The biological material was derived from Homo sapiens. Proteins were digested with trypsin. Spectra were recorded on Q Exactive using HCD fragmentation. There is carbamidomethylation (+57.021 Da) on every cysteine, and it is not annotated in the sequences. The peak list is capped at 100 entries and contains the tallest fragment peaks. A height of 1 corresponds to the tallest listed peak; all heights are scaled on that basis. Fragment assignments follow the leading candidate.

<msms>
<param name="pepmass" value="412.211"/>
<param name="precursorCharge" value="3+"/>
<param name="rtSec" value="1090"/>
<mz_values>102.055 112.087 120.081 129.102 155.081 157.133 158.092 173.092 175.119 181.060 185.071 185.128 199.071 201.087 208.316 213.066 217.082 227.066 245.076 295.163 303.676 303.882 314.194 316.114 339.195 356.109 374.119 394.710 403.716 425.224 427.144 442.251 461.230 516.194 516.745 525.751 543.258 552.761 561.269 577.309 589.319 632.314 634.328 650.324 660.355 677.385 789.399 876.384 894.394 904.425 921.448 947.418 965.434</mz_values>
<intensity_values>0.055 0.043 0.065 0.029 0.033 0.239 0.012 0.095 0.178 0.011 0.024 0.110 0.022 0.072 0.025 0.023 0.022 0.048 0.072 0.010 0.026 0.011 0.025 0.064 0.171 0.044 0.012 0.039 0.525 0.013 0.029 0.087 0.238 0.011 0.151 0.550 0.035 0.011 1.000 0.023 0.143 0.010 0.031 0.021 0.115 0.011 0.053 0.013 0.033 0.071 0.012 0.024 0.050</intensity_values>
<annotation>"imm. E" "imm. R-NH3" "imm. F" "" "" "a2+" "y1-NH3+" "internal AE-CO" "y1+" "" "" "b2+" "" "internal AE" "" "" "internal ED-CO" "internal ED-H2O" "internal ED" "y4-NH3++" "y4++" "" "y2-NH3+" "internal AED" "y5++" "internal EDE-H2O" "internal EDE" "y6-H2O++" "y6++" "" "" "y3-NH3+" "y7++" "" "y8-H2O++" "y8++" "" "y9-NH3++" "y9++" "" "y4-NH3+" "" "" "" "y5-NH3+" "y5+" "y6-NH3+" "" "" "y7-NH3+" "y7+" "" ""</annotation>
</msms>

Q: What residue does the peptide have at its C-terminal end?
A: R = arginine.

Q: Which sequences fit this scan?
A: LAEDEAFQRR [almost certain]

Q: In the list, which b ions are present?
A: b2.

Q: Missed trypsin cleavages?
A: Missed after R9; count 1.

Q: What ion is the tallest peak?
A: The signal at m/z 561.269 is annotated y9++: the last 9 residues (AEDEAFQRR), charge 2+.

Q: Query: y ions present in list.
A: y1, y4, y5, y6, y7, y8 and y9.